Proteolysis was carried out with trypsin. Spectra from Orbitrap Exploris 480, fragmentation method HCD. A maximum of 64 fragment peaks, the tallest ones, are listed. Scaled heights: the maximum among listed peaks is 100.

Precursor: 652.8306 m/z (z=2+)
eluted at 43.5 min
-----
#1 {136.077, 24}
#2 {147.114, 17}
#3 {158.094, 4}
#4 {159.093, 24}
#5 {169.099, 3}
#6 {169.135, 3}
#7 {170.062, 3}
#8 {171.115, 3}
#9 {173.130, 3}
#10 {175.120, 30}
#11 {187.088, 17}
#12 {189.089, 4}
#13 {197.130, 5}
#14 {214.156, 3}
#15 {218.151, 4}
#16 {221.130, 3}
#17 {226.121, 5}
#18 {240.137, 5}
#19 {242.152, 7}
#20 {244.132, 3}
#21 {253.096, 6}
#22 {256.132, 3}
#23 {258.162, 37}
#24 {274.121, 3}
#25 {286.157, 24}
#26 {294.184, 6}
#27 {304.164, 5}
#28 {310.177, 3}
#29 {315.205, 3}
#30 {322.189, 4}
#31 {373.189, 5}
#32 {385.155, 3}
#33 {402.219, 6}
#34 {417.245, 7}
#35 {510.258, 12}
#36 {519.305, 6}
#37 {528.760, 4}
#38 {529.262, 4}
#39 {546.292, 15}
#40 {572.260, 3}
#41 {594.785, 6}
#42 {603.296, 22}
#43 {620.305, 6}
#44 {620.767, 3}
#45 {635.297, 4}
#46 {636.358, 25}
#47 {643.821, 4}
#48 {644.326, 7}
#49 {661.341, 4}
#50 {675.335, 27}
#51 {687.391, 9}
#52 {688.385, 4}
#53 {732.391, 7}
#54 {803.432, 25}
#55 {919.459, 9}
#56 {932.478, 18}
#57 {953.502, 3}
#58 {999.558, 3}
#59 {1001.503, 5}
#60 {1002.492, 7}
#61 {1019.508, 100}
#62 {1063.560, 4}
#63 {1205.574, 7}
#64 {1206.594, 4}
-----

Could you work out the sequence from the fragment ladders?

The precursor is at m/z 652.8306, its charge is 2+, and its neutral mass is 1303.647 Da.

Stepping through the y ions from the C-terminus, beginning from water plus a proton (19.018):
y1 175.120: +156.102 = R
y2 304.164: +129.044 = E
y3 417.245: +113.081 = L/I
y4 546.292: +129.047 = E
y5 675.335: +129.043 = E
y6 803.432: +128.097 = K
y7 932.478: +129.046 = E
y8 1019.508: +87.030 = S
Subtract the last y ion from the whole peptide (MH+): 285.15 = a gap consistent with E + R, or V + W

b-ion ladder, read starting at the N-terminus, from a single proton (1.007):
b2 286.157: +285.150 = a gap consistent with E + R, or V + W
b3 373.189: +87.032 = S
b? 1001.503: +628.314 = a gap of unknown composition
Subtracting water and the last b ion from MH+: 285.14 = a gap consistent with E + R, or V + W

The steps fix [gap 285.150]SEKEELER, where a mass stands for residues that they leave open. Any L could be I.

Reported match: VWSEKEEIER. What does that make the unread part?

- VW: calculated 285.148, observed 285.150
Peptide mass: 1303.641 Da (calculated).

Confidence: 0.99
Peak labels: 158.094 is y1-NH3, 159.093 is imm. W, 175.120 is y1, 258.162 is a2, 274.121 is WS internal, 286.157 is b2, 304.164 is y2, 373.189 is b3, 402.219 is y6++, 417.245 is y3, 510.258 is y8++, 529.262 is y4-NH3, 546.292 is y4, 594.785 is y9-NH3++, 603.296 is y9++, 643.821 is precursor-H2O++, 644.326 is precursor-NH3++, 675.335 is y5, 803.432 is y6, 932.478 is y7, 1001.503 is b8, 1019.508 is y8